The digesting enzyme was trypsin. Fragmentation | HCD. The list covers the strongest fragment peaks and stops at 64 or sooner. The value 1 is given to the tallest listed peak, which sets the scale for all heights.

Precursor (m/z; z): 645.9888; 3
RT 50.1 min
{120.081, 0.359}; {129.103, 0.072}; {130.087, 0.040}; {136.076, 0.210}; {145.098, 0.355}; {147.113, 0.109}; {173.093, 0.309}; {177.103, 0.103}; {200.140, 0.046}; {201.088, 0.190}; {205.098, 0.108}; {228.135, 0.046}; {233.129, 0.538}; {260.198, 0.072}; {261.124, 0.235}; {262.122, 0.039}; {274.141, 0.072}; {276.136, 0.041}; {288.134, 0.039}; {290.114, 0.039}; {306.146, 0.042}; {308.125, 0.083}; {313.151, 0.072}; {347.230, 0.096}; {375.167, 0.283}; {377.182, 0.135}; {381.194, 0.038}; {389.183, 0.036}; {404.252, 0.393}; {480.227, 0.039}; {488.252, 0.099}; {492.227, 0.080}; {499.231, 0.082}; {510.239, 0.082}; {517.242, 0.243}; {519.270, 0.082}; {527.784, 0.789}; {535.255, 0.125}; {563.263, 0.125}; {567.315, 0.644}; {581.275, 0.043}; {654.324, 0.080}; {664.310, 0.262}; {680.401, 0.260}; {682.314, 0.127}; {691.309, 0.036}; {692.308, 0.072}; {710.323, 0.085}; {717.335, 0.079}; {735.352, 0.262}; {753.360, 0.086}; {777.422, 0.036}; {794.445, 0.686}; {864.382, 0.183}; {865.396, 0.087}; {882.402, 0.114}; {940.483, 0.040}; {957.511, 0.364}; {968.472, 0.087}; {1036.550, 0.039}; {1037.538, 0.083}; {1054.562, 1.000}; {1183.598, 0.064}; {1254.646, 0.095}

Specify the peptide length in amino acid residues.
The peptide has 18 residues.

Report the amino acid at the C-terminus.
The residue is lysine (K).

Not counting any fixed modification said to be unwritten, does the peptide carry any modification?
The answer is no.

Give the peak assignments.
y1 +K	147.113
y2 +L	260.198
y3 +S	347.230
y4 +G	404.252
y5 +Y	567.315
y6 +L	680.401
y7 +N	794.445
y8 +Y	957.511
y9 +P	1054.562
y9(2+)	527.784
y10 +E	1183.598
y11 +A	1254.646
b2 +TA	173.093
b3 +T	274.141
b6 +GFG	535.255
b8 +FA	753.360
b9 +E	882.402
y1-H2O	129.103
y1-NH3	130.087
y7-NH3	777.422
y8-NH3	940.483
y9-H2O	1036.550
y9-NH3	1037.538
y9-NH3(2+)	519.270
b4-H2O	313.151
b6-H2O	517.242
b7-H2O	664.310
b8-H2O	735.352
a2	145.098
internal GF-CO	177.103
internal NL-CO	200.140
internal AE	201.088
internal GF	205.098
internal NL	228.135
internal PY-CO	233.129
internal PY	261.124
internal GFG	262.122
internal GFA	276.136
internal TGF-H2O	288.134
internal YGS-H2O	290.114
internal TGF	306.146
internal YGS	308.125
internal PYN	375.167
internal ATGF	377.182
internal PYNL	488.252
imm(F)	120.081
imm(Y)	136.076

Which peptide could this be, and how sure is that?
TATGFGFAEPYNLYGSLK
Match confidence: near certain
Lower-ranked matches: nothing close